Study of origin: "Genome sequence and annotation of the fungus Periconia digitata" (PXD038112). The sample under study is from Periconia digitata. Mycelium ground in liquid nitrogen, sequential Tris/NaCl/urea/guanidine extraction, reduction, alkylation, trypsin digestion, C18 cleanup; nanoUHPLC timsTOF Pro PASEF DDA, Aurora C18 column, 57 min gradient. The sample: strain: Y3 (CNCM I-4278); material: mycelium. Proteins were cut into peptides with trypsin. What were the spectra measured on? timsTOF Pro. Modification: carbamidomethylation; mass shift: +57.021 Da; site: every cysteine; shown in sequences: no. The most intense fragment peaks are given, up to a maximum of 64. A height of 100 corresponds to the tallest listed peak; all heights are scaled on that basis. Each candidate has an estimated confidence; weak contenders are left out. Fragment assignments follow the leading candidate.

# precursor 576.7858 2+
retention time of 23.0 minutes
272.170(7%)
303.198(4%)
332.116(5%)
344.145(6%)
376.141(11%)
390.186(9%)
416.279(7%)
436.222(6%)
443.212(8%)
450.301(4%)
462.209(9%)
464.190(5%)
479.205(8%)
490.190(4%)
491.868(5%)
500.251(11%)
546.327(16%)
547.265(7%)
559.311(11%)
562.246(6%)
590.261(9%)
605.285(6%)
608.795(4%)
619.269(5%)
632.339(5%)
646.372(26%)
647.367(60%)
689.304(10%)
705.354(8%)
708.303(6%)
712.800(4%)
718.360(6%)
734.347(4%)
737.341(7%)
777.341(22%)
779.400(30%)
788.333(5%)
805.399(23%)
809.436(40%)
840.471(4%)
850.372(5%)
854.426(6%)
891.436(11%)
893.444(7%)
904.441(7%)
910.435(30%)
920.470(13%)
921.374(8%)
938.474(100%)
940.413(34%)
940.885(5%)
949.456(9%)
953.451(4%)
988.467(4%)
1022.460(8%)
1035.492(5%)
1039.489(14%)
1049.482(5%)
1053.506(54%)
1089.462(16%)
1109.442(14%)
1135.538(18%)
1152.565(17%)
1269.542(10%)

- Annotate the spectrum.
  y3 +VGK = 303.198, y4 +L = 416.279, y6 +TE = 646.372, y7 +Y = 809.436, y8 +E = 938.474, y9 +D = 1053.506, b3 +VDE = 344.145, b7 = 850.372, b8 +V = 949.456, y8-H2O = 920.470, y9-H2O = 1035.492, b9-H2O = 988.467, precursor = 1152.565

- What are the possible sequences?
  VDEYTELVGK
P(correct): 99%

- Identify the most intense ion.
  The peak at m/z 938.474 is assigned to y8, which represents the last 8 residues (EYTELVGK), charge 1+.

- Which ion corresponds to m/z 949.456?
  At m/z 949.456: b8, corresponding to the first 8 residues (VDEYTELV), charge 1+.

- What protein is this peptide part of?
  NIPSNAP domain-containing protein (PDIGIT_LOCUS9919, A0A9W4XM99), residues 139 to 148.